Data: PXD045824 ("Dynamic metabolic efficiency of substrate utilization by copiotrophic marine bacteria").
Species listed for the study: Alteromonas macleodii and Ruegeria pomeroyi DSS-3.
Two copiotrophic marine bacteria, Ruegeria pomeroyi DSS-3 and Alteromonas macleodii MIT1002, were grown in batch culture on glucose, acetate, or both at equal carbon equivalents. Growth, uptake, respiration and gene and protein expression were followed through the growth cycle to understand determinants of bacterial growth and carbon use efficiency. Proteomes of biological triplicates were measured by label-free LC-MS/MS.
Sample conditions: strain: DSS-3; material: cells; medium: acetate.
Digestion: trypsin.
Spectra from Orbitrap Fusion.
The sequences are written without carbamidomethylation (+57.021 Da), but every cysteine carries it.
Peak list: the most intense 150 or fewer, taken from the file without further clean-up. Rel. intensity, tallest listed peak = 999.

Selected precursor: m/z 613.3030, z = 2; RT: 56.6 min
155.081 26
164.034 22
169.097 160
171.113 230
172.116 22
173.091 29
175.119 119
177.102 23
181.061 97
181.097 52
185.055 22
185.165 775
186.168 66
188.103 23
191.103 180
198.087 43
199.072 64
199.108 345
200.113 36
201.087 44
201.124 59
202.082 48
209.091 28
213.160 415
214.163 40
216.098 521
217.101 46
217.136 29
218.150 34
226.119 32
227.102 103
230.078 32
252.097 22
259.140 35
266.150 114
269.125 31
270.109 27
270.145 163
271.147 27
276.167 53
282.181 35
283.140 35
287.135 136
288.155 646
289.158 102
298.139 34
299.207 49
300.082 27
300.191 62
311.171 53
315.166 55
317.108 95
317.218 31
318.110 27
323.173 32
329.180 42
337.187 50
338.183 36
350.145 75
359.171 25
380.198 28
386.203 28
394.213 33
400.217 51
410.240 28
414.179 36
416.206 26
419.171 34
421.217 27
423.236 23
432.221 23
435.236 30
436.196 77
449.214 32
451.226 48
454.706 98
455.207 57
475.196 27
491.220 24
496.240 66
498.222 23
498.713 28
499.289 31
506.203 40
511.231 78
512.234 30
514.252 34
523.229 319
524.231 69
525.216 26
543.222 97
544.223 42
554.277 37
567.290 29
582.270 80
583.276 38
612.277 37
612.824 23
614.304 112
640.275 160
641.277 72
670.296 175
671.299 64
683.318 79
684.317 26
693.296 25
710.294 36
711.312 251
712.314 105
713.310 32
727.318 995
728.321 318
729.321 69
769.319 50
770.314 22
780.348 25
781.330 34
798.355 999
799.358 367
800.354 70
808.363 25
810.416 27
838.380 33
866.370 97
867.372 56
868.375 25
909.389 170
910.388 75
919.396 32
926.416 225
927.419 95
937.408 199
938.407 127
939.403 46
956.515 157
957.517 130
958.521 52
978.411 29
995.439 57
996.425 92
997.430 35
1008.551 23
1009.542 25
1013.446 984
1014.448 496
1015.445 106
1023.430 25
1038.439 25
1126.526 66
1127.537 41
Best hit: VLSQAGFSCTR
Certainty: confident
Calculated monoisotopic mass: 1224.5921 Da | Cleavages seen: 10 of 10 | Precursor neutral mass: 1224.591 Da
Ion assignments:
175.119 → y1
185.165 → a2
186.168 → a2 isotope
188.103 → internal SQ-CO
198.087 → internal SQ-H2O
201.124 → internal LS
213.160 → b2
214.163 → b2 isotope
216.098 → internal SQ
217.101 → internal SQ isotope
259.140 → y2-NH3
269.125 → internal SQA-H2O
276.167 → y2
282.181 → b3-H2O
287.135 → internal SQA
300.191 → b3
311.171 → internal LSQ-H2O
329.180 → internal LSQ
400.217 → internal LSQA
410.240 → b4-H2O
419.171 → y3-NH3
436.196 → y3
454.706 → y8-H2O^2
455.207 → y8-H2O^2 isotope
498.222 → y9-H2O^2
498.713 → y9-NH3^2
499.289 → b5
506.203 → y4-NH3
523.229 → y4
524.231 → y4 isotope
670.296 → y5
671.299 → y5 isotope
710.294 → y6-NH3
727.318 → y6
728.321 → y6 isotope
729.321 → y6 2nd isotope
780.348 → y7-H2O
781.330 → y7-NH3
798.355 → y7
799.358 → y7 isotope
909.389 → y8-NH3
910.388 → y8-NH3 isotope
926.416 → y8
927.419 → y8 isotope
995.439 → y9-H2O
996.425 → y9-NH3
997.430 → y9-NH3 isotope
1013.446 → y9
1014.448 → y9 isotope
1015.445 → y9 2nd isotope
1126.526 → y10
1127.537 → y10 isotope
Likely also present: APPAGGMEPEPTA (2+, m/z 612.78): b2 169.097, y2 191.103, b3 266.150, y3 288.155, b4 337.187, b6 451.226, y5 514.252, b7 582.270, b8 711.312, b9 808.363, b10 937.408